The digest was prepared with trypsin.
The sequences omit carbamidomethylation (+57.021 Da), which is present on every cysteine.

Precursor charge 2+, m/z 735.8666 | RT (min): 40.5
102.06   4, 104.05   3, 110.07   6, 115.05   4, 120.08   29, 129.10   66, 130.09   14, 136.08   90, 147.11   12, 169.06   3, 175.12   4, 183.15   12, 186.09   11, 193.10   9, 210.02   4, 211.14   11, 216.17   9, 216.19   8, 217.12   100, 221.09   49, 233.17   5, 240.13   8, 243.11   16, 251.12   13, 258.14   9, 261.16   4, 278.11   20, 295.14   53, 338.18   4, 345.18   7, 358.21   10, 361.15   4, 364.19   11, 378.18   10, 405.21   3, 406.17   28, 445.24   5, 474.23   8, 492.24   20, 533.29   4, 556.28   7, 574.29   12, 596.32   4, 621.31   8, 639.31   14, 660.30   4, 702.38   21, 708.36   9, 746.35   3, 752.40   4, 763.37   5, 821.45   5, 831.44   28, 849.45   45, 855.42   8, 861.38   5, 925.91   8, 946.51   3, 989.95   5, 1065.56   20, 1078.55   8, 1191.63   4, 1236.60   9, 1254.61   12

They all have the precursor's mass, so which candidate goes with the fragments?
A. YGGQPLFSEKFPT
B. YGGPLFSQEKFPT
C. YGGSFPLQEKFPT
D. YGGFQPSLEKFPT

A: YGGQPLFSEKFPT. For the b and y ions, the match counts are 11 for A, 6 for B, 5 for C and 6 for D.

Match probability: 99%
Peak assignments:
| m/z | ion |
|---|---|
| 217.12 | y2 |
| 364.19 | y3 |
| 708.36 | y6 |
| 855.42 | y7 |
| 1065.56 | y9 |
| 533.29 | y9^2 |
| 221.09 | b2 |
| 278.11 | b3 |
| 406.17 | b4 |
| 763.37 | b7 |
| 1254.61 | b11 |
| 102.06 | y1-H2O |
| 746.35 | b7-NH3 |
| 1236.60 | b11-H2O |
| 193.10 | a2 |
| 378.18 | a4 |
| 115.05 | int GG |
| 183.15 | int PL-CO |
| 186.09 | int GQ |
| 211.14 | int PL |
| 233.17 | int LF-CO |
| 240.13 | int EK-H2O |
| 243.11 | int GGQ |
| 258.14 | int EK |
| 261.16 | int LF |
| 345.18 | int SEK |
| 358.21 | int PLF |
| 405.21 | int EKF |
| 445.24 | int PLFS |
| 574.29 | int PLFSE |
| 702.38 | int PLFSEK |
| 120.08 | imm. F |
| 136.08 | imm. Y |